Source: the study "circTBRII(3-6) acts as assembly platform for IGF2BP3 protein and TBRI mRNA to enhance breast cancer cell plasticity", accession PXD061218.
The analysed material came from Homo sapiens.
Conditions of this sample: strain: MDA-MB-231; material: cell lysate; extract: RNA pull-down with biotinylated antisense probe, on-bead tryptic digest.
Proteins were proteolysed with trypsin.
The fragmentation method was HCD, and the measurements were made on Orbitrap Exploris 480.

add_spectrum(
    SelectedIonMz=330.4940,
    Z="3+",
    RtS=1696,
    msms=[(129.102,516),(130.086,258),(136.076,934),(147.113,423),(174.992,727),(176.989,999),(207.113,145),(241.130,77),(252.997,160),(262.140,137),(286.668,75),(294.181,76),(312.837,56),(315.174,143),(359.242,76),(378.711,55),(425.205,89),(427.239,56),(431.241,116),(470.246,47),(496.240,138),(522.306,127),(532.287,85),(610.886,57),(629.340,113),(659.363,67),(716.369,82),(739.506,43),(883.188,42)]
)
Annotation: 147.113 -> y1 +K, 294.181 -> y2 +F, 431.241 -> y3 +H, 532.287 -> y4 +T, 629.340 -> y5 +P, 315.174 -> y5 2+, 716.369 -> y6 +S, 129.102 -> y1-H2O, 130.086 -> y1-NH3
Peptide: SGESPTHFK (firm, 99%)
PTMs: none | Molecular formula: C43H64N12O15 | Monoisotopic mass: 988.4614 Da | Error: -1.2 ppm | Bond coverage: 6 of 8 | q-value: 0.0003 | Stretches of unproven order: S1-E3